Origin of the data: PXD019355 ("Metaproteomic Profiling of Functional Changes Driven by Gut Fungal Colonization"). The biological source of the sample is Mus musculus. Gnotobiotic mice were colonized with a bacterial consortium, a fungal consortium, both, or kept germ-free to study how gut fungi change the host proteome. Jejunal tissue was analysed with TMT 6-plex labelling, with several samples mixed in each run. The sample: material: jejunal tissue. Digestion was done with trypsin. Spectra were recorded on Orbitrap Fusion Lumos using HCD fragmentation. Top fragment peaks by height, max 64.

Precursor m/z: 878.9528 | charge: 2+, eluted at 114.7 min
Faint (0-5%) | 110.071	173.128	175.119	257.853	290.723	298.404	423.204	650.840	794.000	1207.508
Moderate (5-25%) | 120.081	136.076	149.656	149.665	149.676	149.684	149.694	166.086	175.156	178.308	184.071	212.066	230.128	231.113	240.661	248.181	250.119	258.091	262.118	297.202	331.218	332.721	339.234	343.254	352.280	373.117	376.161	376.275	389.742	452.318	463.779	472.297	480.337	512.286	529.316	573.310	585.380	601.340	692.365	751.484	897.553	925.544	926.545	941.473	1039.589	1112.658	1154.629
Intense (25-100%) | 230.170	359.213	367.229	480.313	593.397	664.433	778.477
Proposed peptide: (tmt)-HILANFNNYQFF
ID confidence: very high, 99%
Close rivals: nothing close
Modifications: a TMT 6/10/11-plex tag on the N-terminus
Error: -1.4 ppm
Intensity explained: 57%
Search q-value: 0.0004
Protein match: Translationally-controlled tumor protein (Tpt1, P63028)
Residues: 124-135
Taxon: Mus musculus
Observed mass: 1755.891 Da
Annotated peaks:
166.086: y1
367.229: b1
480.313: b2
593.397: b3
664.433: b4
778.477: b5
925.544: b6
1039.589: b7
423.204: y3-18
339.234: a1
452.318: a2
897.553: a6
262.118: internal NF
376.161: internal NFN
110.071: imm H
120.081: imm F
136.076: imm Y
230.170: cleaved tag
926.545: b6+i